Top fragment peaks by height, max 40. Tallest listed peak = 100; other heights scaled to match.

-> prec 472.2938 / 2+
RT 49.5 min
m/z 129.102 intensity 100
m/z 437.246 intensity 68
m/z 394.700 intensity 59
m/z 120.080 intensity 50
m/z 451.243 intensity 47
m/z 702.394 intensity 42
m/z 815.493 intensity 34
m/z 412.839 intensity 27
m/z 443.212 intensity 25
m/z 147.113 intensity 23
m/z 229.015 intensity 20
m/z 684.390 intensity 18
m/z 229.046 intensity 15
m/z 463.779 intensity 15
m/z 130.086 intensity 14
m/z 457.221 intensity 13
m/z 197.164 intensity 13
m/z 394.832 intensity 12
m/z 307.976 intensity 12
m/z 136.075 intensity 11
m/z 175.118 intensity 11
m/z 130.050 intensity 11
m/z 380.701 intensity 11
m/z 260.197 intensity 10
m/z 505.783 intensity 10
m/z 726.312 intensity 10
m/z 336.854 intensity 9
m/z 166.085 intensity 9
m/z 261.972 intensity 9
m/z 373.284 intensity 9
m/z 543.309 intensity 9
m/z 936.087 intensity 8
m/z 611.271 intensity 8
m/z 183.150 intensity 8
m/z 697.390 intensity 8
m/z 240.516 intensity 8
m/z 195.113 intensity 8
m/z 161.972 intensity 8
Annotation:
147.113  y1
260.197  y2
373.284  y3
702.394  y6
815.493  y7
684.390  b6
129.102  y1-H2O
130.086  y1-NH3
463.779  precursor-NH3^2+
443.212  internal LVDD
Rank 1: KLVDDILK (confidence 65%); alternatively KDDLVLLK (confidence 20%); alternatively KILAEELK (confidence 10%)
Neutral mass: 942.573 Da

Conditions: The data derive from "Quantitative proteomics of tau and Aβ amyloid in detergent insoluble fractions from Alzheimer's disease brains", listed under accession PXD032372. The sample was sourced from Homo sapiens. Experimental condition: material: frontal cortex; clinical group: Alzheimer's disease. The enzyme used for digestion was Lys-N. Spectra from Orbitrap Eclipse, fragmentation method HCD.